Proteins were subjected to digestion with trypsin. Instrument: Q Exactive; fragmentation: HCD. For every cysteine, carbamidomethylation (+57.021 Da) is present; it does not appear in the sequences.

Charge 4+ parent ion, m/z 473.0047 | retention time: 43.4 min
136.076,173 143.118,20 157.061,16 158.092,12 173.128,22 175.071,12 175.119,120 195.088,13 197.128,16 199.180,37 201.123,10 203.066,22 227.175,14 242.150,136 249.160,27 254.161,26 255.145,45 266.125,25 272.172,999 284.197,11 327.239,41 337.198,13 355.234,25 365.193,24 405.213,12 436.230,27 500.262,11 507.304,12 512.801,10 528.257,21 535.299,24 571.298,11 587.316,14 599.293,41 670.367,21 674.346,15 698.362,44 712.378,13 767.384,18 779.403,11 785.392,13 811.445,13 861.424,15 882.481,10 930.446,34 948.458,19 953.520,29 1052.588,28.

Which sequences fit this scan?
AGLIYGIGHAVYSISDPR, confident

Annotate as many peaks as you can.
136.076 imm(Y); 158.092 y1-NH3; 173.128 internal-SI-CO; 175.071 internal-SD-CO; 175.119 y1; 195.088 internal-GH; 199.180 internal-LI-CO; 201.123 internal-SI; 203.066 internal-SD; 227.175 internal-LI; 242.150 b3; 254.161 y2-H2O; 255.145 y2-NH3; 266.125 internal-GHA; 272.172 y2; 284.197 internal-GLI; 327.239 a4; 355.234 b4; 365.193 internal-GIGH; 587.316 y5; 674.346 y6; 882.481 b9; 953.520 b10; 1052.588 b11